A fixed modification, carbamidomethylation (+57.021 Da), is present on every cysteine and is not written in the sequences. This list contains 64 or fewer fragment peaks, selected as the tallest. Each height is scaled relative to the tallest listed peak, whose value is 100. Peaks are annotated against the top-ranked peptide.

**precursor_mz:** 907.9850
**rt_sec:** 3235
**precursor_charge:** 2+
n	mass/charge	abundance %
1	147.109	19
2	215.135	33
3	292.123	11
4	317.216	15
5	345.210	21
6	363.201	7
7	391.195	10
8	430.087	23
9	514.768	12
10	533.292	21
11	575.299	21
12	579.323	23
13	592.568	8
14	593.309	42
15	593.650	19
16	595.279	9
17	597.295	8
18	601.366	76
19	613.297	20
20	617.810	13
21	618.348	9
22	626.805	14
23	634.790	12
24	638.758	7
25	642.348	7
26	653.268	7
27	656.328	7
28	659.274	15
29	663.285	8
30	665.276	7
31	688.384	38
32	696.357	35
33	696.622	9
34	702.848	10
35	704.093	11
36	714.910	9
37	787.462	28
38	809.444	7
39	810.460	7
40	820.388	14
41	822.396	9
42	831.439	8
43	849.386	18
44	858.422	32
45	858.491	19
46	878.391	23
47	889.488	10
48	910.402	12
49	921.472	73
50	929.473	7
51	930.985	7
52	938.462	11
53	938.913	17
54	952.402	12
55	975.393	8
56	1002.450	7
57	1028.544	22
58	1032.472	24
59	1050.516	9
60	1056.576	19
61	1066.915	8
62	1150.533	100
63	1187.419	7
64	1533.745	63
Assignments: 345.210 -> y3 | 575.299 -> y5 | 688.384 -> y6 | 787.462 -> y7 | 858.491 -> y8 | 858.422 -> b8 | 1028.544 -> b10 | 514.768 -> b10^2+
Possible identities:
* VKDTDLGEVAVLTEPTK [90%]
Formula: C79H135N19O29; Theoretical neutral mass: 1813.9673 Da; Precursor error: -6.5 ppm; Intensity explained: 16%; Backbone bonds with an ion: 6 of 16; Taxon: Cuniculiplasma divulgatum; Precursor neutral mass: 1813.955 Da

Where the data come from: Sampled organism(s): Cuniculiplasma divulgatum. Sample conditions: strain: S5 (JCM 30642T); material: cells; medium: modified DSMZ medium 88. Protease: trypsin.